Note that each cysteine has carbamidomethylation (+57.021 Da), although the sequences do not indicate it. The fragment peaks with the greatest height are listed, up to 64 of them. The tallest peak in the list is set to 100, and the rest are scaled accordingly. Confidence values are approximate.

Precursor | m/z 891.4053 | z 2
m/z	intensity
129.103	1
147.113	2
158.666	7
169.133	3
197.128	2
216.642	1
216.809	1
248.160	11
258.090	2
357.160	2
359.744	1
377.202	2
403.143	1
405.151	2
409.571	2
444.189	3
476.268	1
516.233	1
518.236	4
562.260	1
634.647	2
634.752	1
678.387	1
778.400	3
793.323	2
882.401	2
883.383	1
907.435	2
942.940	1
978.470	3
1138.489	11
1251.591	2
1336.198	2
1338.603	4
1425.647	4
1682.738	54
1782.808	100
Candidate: VPCSSLCAESSGAVETK
Assignment confidence: very high, 99%
Error: -0.6 ppm
Share of listed intensity explained: 46%
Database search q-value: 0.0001
Protein: Peroxisomal ATPase PEX6 (PEX6, Q13608)
Location: 494-510
Neutral mass: 1780.796 Da
Stretches of unproven order: S10-A13
Peak assignments:
y1: 147.11
y2: 248.16
y3: 377.20
y4: 476.27
y8: 778.40
y9: 907.44
y10: 978.47
y11: 1138.49
y12: 1251.59
y13: 1338.60
y14: 1425.65
y16: 1682.74
b2: 197.13
b3: 357.16
b4: 444.19
y1-H2O: 129.10
a2: 169.13
precursor-H2O^2+: 882.40
int. PC: 258.09

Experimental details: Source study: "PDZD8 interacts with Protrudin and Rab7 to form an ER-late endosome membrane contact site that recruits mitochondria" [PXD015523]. This one is from Homo sapiens. Sample conditions: strain: HCT116; material: cells; treatment: DSP crosslinking; extract: immunoprecipitation, on-bead tryptic digest. Enzyme used for proteolysis: trypsin. Instrument used: Q Exactive Plus. Fragment peaks have been charge-reduced to 1+ wherever their charge could be determined.